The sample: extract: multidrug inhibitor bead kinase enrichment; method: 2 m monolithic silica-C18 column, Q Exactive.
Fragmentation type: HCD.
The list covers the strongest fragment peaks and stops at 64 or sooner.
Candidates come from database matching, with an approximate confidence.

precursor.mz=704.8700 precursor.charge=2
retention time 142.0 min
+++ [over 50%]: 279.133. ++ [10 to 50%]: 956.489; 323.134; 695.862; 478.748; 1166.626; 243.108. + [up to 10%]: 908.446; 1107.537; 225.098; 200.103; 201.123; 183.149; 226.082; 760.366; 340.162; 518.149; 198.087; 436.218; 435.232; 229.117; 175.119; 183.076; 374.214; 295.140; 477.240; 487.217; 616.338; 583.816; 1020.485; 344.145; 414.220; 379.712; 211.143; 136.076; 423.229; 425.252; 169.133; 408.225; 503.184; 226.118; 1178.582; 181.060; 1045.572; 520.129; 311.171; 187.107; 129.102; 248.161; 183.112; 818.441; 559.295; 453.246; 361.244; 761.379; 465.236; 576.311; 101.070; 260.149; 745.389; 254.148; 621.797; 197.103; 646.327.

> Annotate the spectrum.
y1 +R 175.119
y3 +AQ 374.214
y5 +GQ 559.295
y6 +S 646.327
y7 +N 760.366
y9 +PV 956.489
y9^2+ 478.748
y11 +PL 1166.626
y11^2+ 583.816
b2 +QN 243.108
b3 +P 340.162
b4 +L 453.246
b2-18 225.098
b2-17 226.082
b3-17 323.134
b4-18 435.232
b4-17 436.218
a1 101.070
a4 425.252
precursor-18^2+ 695.862
int(PVN) 311.171

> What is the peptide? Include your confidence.
QNPLPVNSGQAQR
P(correct): 99%
Runners-up: none

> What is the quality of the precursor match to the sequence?
The theoretical value, m/z 704.8682, yields a relative error of +2.5 ppm.